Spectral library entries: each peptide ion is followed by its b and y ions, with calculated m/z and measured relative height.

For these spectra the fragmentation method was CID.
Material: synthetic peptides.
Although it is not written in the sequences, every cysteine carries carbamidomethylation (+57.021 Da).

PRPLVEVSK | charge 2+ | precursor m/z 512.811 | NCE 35
147.113	3	y1+
234.145	37	y2+
254.161	37	b2+
282.187	1	b5++
333.213	34	y3+
346.708	11	b6++
396.242	13	b7++
439.758	13	b8++
462.256	14	y4+
464.298	11	b4+
561.324	5	y5+
563.366	25	b5+
674.408	1	y6+
692.409	100	b6+
771.461	66	y7+
791.477	94	b7+
878.509	31	b8+

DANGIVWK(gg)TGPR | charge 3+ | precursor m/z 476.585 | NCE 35
175.119	1	y1+
187.071	13	b2+
215.624	1	y4++
272.172	7	y2+
301.114	3	b3+
329.193	23	y3+
336.693	26	y5++
358.136	5	b4+
430.241	100	y4+
499.756	8	b8++
535.809	4	y8++
550.280	10	b9++
564.320	40	y9++
570.288	14	b6+
578.791	2	b10++
621.341	71	y10++
627.317	2	b11++
656.860	8	y11++
672.379	8	y5+
756.367	4	b7+
858.458	3	y6+
957.526	2	y7+

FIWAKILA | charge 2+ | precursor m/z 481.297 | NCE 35
203.139	2	y2+
261.160	37	b2+
316.223	1	y3+
351.221	7	y6++
380.231	2	b6++
407.763	3	y7++
436.773	12	b7++
444.318	4	y4+
447.239	6	b3+
515.355	12	y5+
518.276	3	b4+
646.371	2	b5+
701.434	100	y6+
759.455	6	b6+
814.519	1	y7+
872.539	9	b7+

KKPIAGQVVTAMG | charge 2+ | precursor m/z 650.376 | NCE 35
207.080	3	y2+
257.197	4	b2+
278.117	2	y3+
379.165	3	y4+
411.763	2	b8++
461.298	2	b9++
467.334	7	b4+
478.233	2	y5+
511.821	11	b10++
538.371	24	b5+
547.340	39	b11++
577.301	5	y6+
586.329	17	y12++
595.393	4	b6+
612.860	100	b12++
723.451	6	b7+
762.381	1	y8+
822.520	8	b8+
833.419	2	y9+
921.588	21	b9+
1022.636	7	b10+
1043.555	12	y11+
1093.673	10	b11+
1171.650	4	y12+